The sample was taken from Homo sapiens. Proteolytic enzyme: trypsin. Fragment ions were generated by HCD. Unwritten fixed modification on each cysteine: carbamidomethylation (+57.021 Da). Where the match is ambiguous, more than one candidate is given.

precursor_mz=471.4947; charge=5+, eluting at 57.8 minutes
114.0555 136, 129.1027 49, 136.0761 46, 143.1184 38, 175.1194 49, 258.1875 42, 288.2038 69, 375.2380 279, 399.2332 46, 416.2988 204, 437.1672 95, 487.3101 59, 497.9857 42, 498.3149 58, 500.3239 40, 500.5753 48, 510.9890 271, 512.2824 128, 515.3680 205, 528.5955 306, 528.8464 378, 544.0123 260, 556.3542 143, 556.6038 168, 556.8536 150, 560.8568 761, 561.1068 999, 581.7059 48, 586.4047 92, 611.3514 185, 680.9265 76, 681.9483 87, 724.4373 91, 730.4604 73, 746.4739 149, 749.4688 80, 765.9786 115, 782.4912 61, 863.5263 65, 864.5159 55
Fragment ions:
175.1194	y1
288.2038	y2
416.2988	y3
515.3680	y4
258.1875	y4++
586.4047	y5
749.4688	y6
375.2380	y6++
680.9265	y11++
730.4604	y12++
487.3101	y12+++
765.9786	y13++
510.9890	y13+++
544.0123	y14+++
581.7059	y15+++
114.0555	b1
512.2824	b4
611.3514	b5
724.4373	b6
399.2332	int(ELR)
136.0761	imm(Y)
What it could be:
#1 [+42.0106]-AELRVLVAVKRVIDYAVKIR, secure
Modifications: acetylation on the N-terminus; Formula: C108H189N31O27; Precursor error: +0.1 ppm; Matched intensity: 41%; Cleavages seen: 13 of 19; Protein: Electron transfer flavoprotein subunit beta (ETFB, P38117); Neutral mass: 2352.437 Da; Order taken from the database: E2-R4, K10-D14